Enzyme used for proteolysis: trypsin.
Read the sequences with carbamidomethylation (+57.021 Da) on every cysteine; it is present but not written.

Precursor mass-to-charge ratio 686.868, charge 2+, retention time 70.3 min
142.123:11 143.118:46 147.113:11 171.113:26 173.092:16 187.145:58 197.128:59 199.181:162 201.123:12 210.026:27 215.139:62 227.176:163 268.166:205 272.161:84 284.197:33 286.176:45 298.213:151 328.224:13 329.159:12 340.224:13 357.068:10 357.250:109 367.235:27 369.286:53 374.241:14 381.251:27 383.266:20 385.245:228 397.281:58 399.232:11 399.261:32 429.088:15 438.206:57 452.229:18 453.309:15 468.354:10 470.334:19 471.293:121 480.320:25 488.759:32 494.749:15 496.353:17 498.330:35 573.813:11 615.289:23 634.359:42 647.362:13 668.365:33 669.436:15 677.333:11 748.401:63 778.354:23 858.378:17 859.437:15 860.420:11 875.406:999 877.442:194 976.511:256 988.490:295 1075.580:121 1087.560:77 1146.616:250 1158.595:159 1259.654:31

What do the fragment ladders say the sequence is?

Neutral precursor mass: 1371.721 Da, from m/z 686.868 at charge 2+.

y ions: C-terminus first, starting mass water plus a proton (19.018):
y? 452.229: +433.211 = residues not identified by this step
y? 615.289: +163.060 = Y
y? 778.354: +163.065 = Y
y? 875.406: +97.052 = P
y? 988.490: +113.084 = L/I
y? 1087.560: +99.070 = V
y? 1158.595: +71.035 = A
y? 1259.654: +101.059 = T
Whole peptide (MH+) minus the last y ion: 113.07 = L/I

b series, read from the N-terminus, starting from a proton (1.007):
b2 215.139: +214.132 = a gap that fits L/I + T (order open)
b3 286.176: +71.037 = A
b4 385.245: +99.069 = V
b5 498.330: +113.085 = L/I

Sequence with mass gaps: LTAVLPYY[gap 433.211]. Read L as L or I.

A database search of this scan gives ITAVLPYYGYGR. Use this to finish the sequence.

433.211: GYGR, 433.207 by calculation
The whole peptide comes to 1371.719 Da, against 1371.721 measured.

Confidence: very high, 99%
Peak identities:
143.12  internal AV-28
171.11  internal AV
173.09  internal TA
187.15  a2
197.13  b2-18
215.14  b2
268.17  b3-18
272.16  internal TAV
284.20  internal AVL
286.18  b3
357.25  a4
367.24  b4-18
381.25  internal AVLP
385.25  b4
438.21  y7(2+)
452.23  y4
470.33  a5
480.32  b5-18
494.75  y8(2+)
498.33  b5
615.29  y5
778.35  y6
858.38  y7-17
875.41  y7
988.49  y8
1087.56  y9
1158.60  y10
1259.65  y11
Another precursor seems to contribute: LLAVVENYPNLK (2+, m/z 686.90): y1 147.11, b2 227.18, b3 298.21, y3 374.24, b4 397.28, y4 471.29, b5 496.35, y5 634.36, y6 748.40, y7 877.44, y8 976.51, y9 1075.58, y10 1146.62